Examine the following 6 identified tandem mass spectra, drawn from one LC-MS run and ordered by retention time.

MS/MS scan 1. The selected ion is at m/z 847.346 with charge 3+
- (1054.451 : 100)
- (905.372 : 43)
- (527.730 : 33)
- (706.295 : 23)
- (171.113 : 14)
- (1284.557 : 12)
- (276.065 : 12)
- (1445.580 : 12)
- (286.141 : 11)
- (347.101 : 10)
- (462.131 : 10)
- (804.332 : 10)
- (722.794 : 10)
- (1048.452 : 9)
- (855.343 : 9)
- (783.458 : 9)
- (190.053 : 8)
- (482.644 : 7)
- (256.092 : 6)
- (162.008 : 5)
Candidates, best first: {"GLDC[+57.0215]ADVTTYC[+57.0215]TEPGGHGEC[+57.0215]GAGR": 0.90}
Peak labels: y11+ (1054.451), y17++ (905.372), y11++ (527.730), y7+ (706.295), b2+ (171.113), y13+ (1284.557), internal DC[+57.0215] (276.065), b3+ (286.141), internal DC[+57.0215]A (347.101), internal DC[+57.0215]AD (462.131), y15++ (804.332), y14++ (722.794)

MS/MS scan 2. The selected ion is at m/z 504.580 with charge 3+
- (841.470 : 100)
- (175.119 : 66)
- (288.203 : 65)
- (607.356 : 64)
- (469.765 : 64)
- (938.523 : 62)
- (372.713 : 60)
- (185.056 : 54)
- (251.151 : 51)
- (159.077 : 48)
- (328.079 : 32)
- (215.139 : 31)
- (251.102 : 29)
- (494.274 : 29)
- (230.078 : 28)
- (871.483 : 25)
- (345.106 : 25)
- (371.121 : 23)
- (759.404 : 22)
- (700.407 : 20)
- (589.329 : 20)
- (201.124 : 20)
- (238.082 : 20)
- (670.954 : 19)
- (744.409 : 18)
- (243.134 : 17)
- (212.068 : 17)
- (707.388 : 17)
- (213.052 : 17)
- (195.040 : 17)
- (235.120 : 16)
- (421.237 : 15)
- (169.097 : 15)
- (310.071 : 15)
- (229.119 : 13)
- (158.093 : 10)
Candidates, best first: {"DNDASAPPHLTAFR": 0.99}
Peak labels: y7+ (841.470), y1+ (175.119), y5+ (607.356), y8++ (469.765), y8+ (938.523), y6++ (372.713), internal HL (251.151), internal AS (159.077), b3-NH3+ (328.079), internal LT (215.139), y4+ (494.274), b2+ (230.078), b3+ (345.106), y6+ (744.409), b2-H2O+ (212.068), b2-NH3+ (213.052), internal PH (235.120), y7++ (421.237), internal AP (169.097), y1-NH3+ (158.093)

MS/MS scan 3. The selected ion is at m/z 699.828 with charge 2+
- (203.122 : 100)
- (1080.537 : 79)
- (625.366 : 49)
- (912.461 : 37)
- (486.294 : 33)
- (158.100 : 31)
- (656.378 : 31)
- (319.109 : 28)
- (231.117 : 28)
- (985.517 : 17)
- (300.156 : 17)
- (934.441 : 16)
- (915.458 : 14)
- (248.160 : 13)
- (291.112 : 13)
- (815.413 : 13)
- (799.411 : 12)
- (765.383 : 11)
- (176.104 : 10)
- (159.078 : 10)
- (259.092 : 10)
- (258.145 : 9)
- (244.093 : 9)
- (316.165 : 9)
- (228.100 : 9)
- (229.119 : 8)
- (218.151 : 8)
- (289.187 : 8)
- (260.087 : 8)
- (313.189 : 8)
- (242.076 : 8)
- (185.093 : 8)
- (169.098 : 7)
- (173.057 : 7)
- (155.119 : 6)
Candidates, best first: {"TGC[+57.0215]PAFFQNGATK": 0.90}
Peak labels: y10+ (1080.537), y8+ (912.461), b3+ (319.109), y2+ (248.160), a3+ (291.112), y7+ (765.383), b2+ (159.078), internal PAF (316.165)

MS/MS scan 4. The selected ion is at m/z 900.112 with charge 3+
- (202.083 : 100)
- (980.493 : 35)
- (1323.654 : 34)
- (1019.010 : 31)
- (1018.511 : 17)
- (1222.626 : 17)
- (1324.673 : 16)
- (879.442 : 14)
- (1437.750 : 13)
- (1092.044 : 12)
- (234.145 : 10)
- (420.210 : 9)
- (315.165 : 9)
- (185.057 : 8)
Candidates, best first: {"SNINSFGATQGGQITEITTTEKGESK": 0.90}
Peak labels: b2+ (202.083), y9+ (980.493), y12+ (1323.654), y20++ 13C (1019.010), y20++ (1018.511), y11+ (1222.626), y8+ (879.442), y21++ (1092.044), y2+ (234.145), y4+ (420.210), b3+ (315.165), b2-NH3+ (185.057)

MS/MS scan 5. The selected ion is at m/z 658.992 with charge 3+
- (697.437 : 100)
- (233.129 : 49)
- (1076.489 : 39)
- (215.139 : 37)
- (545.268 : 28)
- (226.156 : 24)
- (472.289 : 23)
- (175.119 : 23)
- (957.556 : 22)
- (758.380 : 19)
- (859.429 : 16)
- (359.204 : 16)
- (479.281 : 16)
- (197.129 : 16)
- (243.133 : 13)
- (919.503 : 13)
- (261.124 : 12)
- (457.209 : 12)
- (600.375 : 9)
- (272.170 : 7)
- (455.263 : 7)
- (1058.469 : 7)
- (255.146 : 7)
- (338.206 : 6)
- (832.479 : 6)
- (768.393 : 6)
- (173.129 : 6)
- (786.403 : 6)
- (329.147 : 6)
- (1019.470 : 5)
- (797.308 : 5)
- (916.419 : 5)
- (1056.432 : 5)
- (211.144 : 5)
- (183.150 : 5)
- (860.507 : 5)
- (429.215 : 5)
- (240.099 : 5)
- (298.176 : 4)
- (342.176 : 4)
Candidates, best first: {"EILGTANSIGC[+57.0215]TVNGESPR": 0.99}
Peak labels: y10+ (1076.489), a2+ (215.139), y5+ (545.268), y1+ (175.119), y7+ (758.380), y8+ (859.429), y3+ (359.204), b2+ (243.133), y2+ (272.170), y10-H2O+ (1058.469), y2-NH3+ (255.146), b3-H2O+ (338.206), b8-H2O+ (768.393), b8+ (786.403), y9+ (1019.470), y3-NH3+ (342.176)

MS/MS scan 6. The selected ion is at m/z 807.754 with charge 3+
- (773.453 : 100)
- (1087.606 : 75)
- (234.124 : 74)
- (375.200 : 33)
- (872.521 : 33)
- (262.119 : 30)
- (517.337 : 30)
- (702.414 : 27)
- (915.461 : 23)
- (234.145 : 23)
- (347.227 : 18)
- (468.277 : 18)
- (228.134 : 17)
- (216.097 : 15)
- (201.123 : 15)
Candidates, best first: {"NFLESTEETGLLSQVANAGLLSK": 0.90}
Peak labels: y8+ (773.453), y11+ (1087.606), a2+ (234.124), b3+ (375.200), y9+ (872.521), b2+ (262.119), y5+ (517.337), y7+ (702.414), y2+ (234.145), y3+ (347.227), internal QV (228.134), internal SQ (216.097), internal LS (201.123)

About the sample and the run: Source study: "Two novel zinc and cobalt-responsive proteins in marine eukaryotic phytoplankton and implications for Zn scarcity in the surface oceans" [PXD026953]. Log-phase biomass pooled from duplicate cultures; SDS/HEPES lysis, DTT/iodoacetamide, magnetic bead (SP3-like) cleanup, overnight trypsin digestion; reverse-phase LC-MS/MS on a Q Exactive, technical triplicate injections, spectral counting. Experimental condition: organism: Thalassiosira pseudonana; strain: CCMP1335; material: whole cells; treatment: cobalt added (no zinc); time: log phase; medium: EDTA-buffered trace metal seawater medium. Proteolysis was carried out with trypsin. The spectra were recorded on Q Exactive.